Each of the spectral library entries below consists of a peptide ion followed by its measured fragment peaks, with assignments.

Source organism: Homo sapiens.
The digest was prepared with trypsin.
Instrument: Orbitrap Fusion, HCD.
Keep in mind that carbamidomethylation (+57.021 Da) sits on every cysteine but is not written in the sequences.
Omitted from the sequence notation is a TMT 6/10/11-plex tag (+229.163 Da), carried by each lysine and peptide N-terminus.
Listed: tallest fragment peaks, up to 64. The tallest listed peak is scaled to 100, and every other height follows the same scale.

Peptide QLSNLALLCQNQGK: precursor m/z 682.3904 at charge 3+
120.080/10
133.043/23 imm(C(cam))
136.075/8
159.091/8
175.119/5
178.064/11
181.060/5
185.165/5
198.087/3
199.180/4
213.158/4
226.081/6
226.256/4
230.170/44 whole tag
243.108/5 internal-QN
248.180/9
270.670/5
272.069/3
274.122/6 internal-LC
289.096/11 internal-CQ
327.691/9
329.237/4
336.696/4
358.228/16 b1
376.275/25 y1
379.242/4
393.238/27
403.136/4 internal-CQN
428.756/9
433.296/65 y2
471.311/17 b2
473.326/12
544.329/12 y3-NH3
558.345/11 b3
561.356/23 y3
570.345/8
640.361/3
644.397/4
649.882/4
654.372/5 b4-H2O
655.441/9
657.375/6
658.372/10 y4-NH3
671.384/4
672.386/91 b4
675.397/30 y4
757.477/12 a5
769.406/4
784.475/4
785.471/56 b5
786.456/29
787.442/7
803.456/14 y5
814.424/5
828.510/5 a6
839.477/5 b6-NH3
855.507/5
856.508/100 b6
941.600/6 a7
946.458/10 y6-NH3
963.489/19 y6
969.592/42 b7
1076.571/7 y7
1082.676/9 b8
Confidence: almost certain, 99%

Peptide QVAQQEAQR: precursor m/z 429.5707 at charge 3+
158.092/11 y1-NH3
159.100/6
173.149/5
175.118/67 y1
176.160/4
200.103/7 internal-AQ
206.642/11
215.155/8
226.271/13
230.169/28 whole tag
239.113/4
240.097/6
247.196/6
248.181/8
286.150/11 y2-NH3
303.177/4 y2
330.233/16 a1
340.164/4
342.204/4
351.728/7
353.180/5
356.203/6 y3-H2O
357.185/4 y3-NH3
358.228/86 b1
367.730/5
372.276/20
374.213/22 y3
388.741/4
389.233/9
395.245/6
397.744/100
400.276/4
420.733/4
421.238/4
422.232/4
423.248/4
440.175/4
457.295/78 b2
483.310/11
485.246/5 y4-H2O
490.318/4
498.302/8
500.338/4 a3
503.254/24 y4
512.296/5
528.335/34 b3
545.358/7
547.316/4
564.312/12
564.812/13
583.294/7
591.369/5
613.299/4 y5-H2O
614.289/10 y5-NH3
620.365/8
628.391/4
631.316/20 y5
636.359/7
637.360/8
639.367/7 b4-NH3
656.388/8 b4
725.314/8
742.359/12
759.366/4 y6
Confidence: almost certain, 99%

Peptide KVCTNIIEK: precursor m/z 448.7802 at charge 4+
120.081/2
121.545/1
132.069/1
133.043/3 imm(C(cam))
136.076/2
153.066/2
183.113/1
188.158/2
202.312/1
220.172/2
226.271/8
230.170/25 whole tag
244.157/2 y2-H2O 2+
248.180/3
280.188/2
284.161/2
285.666/6
294.215/7 b1 2+
318.204/2
329.753/6
330.259/2
343.751/14 b2 2+
352.264/3
372.245/3
376.275/31 y1
377.235/5
378.258/7
380.576/2
395.235/2
395.569/2
404.715/3
409.769/5
412.717/2
413.211/2
419.781/2
423.766/19 b3 2+
431.959/1
452.280/3
460.293/9
465.285/8 b4-H2O 2+
473.272/2
473.792/2 y6 2+
474.290/16 b4 2+
487.306/9 y2-H2O
505.318/64 y2
507.319/4
508.803/4
509.301/7
517.314/29
522.307/5 b5-H2O 2+
523.324/2
530.809/8
531.311/100 b5 2+
558.320/2
565.340/2
573.855/13
587.854/9 b6 2+
591.314/2
609.306/2
618.402/14 y3
687.364/4
904.504/2
905.489/2
1061.616/4 b5
Confidence: almost certain, 99%